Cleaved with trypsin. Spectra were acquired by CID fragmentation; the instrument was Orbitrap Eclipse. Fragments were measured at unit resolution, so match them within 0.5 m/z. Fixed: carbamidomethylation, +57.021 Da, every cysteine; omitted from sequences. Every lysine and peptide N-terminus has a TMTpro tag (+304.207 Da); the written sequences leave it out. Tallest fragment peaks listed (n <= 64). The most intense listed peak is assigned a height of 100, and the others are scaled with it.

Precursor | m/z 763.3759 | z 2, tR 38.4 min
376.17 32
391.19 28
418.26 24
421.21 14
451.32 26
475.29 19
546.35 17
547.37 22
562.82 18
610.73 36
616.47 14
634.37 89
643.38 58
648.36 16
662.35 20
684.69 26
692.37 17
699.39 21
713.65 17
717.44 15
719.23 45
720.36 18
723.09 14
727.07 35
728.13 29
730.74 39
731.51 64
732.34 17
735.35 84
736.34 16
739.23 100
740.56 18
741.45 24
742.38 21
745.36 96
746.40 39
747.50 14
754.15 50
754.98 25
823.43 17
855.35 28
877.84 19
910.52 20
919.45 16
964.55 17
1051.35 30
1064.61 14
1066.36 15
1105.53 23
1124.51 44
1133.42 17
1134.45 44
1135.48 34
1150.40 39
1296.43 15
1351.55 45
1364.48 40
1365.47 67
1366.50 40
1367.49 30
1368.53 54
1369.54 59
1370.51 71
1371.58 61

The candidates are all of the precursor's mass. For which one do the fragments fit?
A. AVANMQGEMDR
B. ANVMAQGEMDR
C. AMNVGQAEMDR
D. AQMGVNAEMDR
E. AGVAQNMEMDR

A, sequence AVANMQGEMDR. Match counts for b and y ions: 10 for A, 8 for B, 6 for C, 7 for D and 7 for E.

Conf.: 0.99
Peak identities: 376.17 = b(1), 421.21 = y(3), 475.29 = b(2), 546.35 = b(3), 643.38 = b(4)-NH3, 735.35 = y(6), 736.34 = y(6) 13C, 754.15 = parent-H2O²⁺, 919.45 = b(6), 1051.35 = y(9), 1105.53 = b(8), 1133.42 = y(10)-NH3, 1150.40 = y(10), 1351.55 = b(10)